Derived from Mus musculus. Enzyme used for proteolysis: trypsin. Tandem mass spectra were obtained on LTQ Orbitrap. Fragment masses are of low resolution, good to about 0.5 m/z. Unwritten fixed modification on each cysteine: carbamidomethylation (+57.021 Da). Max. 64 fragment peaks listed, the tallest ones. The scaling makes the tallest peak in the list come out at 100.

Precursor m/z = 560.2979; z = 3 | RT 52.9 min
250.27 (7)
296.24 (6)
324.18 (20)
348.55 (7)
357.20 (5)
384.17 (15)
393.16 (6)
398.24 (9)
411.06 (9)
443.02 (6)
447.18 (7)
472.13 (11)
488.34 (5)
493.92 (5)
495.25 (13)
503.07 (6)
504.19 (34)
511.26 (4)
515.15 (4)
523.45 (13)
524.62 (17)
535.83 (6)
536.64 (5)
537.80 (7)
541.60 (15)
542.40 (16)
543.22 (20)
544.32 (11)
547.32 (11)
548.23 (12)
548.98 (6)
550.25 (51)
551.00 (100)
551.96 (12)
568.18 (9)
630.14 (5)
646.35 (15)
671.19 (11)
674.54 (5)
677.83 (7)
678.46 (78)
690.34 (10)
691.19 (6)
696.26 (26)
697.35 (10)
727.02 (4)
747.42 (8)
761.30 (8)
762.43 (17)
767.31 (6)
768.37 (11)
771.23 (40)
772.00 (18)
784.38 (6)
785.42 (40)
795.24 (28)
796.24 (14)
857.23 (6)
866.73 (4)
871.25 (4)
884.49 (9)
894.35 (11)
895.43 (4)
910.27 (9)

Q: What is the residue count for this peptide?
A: Residue count: 14.

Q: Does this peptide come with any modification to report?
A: Yes, it carries a heavy SILAC label on K12 and a heavy SILAC label on K14.

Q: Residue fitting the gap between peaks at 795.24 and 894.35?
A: The observed gap, 99.11, agrees with the residue mass of valine (V), 99.07.

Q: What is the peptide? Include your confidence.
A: HWPFQVVNDGDK[+6.0201]PK[+6.0201] 0.99

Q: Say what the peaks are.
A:
324.18: b2
384.17: y3
398.24: b6^2+
550.25: b4-18
568.18: b4
671.19: y6
678.46: y12^2+
696.26: b5
697.35: b5 isotope
771.23: y13^2+
785.42: y7
795.24: b6
796.24: b6 isotope
884.49: y8
894.35: b7
895.43: b7 isotope

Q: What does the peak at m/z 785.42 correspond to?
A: The peak at m/z 785.42 comes from y7, that is, the last 7 residues (NDGDKPK), charge 1+.